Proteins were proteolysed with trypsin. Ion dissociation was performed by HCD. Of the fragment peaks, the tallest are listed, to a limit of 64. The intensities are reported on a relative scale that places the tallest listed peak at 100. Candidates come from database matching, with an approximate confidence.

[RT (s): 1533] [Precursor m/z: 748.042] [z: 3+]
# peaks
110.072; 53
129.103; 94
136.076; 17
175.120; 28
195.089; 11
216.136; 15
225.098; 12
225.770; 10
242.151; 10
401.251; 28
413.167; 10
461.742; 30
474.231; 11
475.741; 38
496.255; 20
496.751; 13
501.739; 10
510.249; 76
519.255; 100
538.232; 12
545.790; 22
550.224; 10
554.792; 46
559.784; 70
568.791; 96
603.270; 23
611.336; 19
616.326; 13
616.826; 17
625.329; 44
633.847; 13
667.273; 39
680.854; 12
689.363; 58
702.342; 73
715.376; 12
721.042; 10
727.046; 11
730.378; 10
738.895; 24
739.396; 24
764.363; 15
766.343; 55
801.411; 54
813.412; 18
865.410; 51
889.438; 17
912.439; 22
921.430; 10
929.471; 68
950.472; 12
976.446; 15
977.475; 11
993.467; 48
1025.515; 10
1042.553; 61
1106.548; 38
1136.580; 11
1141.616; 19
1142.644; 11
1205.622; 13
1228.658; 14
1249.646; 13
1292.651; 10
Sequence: KGSKPEADHSVIQVVEESM(ox)R
Reliability: confident, 99%
Next best: none close
Modified residues: oxidation on M19; Molecular formula: C93H156N28O34S; Theoretical neutral mass: 2241.1059 Da; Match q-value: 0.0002
Fragment matches: y(1)+ +R (175.120), y(4)+ +ESM(ox) (538.232), y(5)+ +E (667.273), y(6)+ +V (766.343), y(7)+ +V (865.410), y(8)+ +Q (993.467), y(9)+ +I (1106.548), y(10)+ +V (1205.622), y(11)+ +S (1292.651), y(16)++ (921.430), b(4)+ (401.251), b(8)+ (813.412), b(9)+ +H (950.472), b(9)++ (475.741), b(10)++ +S (519.255), b(11)+ +V (1136.580), b(11)++ (568.791), b(12)+ +I (1249.646), b(12)++ (625.329), b(13)++ +Q (689.363), b(14)++ +V (738.895), y(4)-CH4SO+ (474.231), y(5)-CH4SO+ (603.270), y(6)-CH4SO+ (702.342), y(7)-CH4SO+ (801.411), y(8)-CH4SO+ (929.471), y(8)-NH3+ (976.446), y(9)-CH4SO+ (1042.553), y(10)-CH4SO+ (1141.616), y(11)-CH4SO+ (1228.658), y(13)-NH3++ (764.363), y(16)-CH4SO++ (889.438), y(16)-H2O++ (912.439), b(10)-H2O++ (510.249), b(11)-H2O++ (559.784), b(12)-H2O++ (616.326), b(12)-NH3++ (616.826), b(13)-NH3++ (680.854), b(14)-NH3++ (730.378), b(19)-H2O++ (1025.515), SK internal (216.136), HS internal (225.098), IQ internal (242.151), PEAD internal (413.167), PEADH internal (550.224), imm(H) (110.072), b(14)++ 13C (739.396)